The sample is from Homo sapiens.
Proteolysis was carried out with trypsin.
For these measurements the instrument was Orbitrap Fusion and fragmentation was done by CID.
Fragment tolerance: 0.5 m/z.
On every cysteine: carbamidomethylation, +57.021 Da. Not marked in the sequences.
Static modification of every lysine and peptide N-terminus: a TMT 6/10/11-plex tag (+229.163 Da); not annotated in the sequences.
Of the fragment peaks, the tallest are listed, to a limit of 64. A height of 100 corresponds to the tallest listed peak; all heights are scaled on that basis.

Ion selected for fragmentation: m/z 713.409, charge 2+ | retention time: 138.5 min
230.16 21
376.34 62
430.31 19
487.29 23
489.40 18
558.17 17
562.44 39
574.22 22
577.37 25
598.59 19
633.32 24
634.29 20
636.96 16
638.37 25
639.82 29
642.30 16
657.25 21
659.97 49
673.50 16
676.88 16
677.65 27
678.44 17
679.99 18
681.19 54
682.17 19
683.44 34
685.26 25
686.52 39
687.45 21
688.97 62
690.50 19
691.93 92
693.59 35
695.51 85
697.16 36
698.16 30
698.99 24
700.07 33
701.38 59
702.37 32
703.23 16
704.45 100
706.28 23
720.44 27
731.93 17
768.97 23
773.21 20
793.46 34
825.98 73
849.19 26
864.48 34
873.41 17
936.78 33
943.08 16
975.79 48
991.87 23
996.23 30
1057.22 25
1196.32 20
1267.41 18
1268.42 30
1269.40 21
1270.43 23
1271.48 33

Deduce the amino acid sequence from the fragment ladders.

Precursor m/z 713.409 at 2+ works out to 1424.803 Da neutral mass.

y ladder, starting at 19.018 for water plus a proton, read from the C-terminus:
y1 376.34: +357.32 = K(+229.16)
y2 562.44: +186.10 = W
y3 633.32: +70.88 = A
y4 720.44: +87.12 = S
From the last y ion to the intact peptide (MH+): 705.37 = an open gap

b-ion series, N-terminus onward, starting at 1.007 (a proton):
b2 430.31: +429.30 = possibly A + E, or L/I + S, or T + V, after taking off the terminal +229.16 (order not shown)
b3 577.37: +147.06 = F
b4 706.28: +128.91 = E
b5 793.46: +87.18 = S
b6 864.48: +71.02 = A
From the end of the b ladder to the whole peptide (MH+, less water): 543.32 = possibly K(+229.16) + W (order not shown)

The steps fix [429.30 Da]FESAWK, where a mass stands for residues that they leave open.

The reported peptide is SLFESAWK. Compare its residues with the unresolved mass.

Gap 429.30 -> [+229.1629]-SL (429.279)
Total: 1424.807 Da calculated, 1424.803 Da from the precursor.

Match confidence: 99%
Assigned peaks: 376.34 y1+ | 562.44 y2+ | 633.32 y3+ | 720.44 y4+ | 430.31 b2+ | 577.37 b3+ | 706.28 b4+ | 793.46 b5+ | 864.48 b6+ | 704.45 parent-H2O++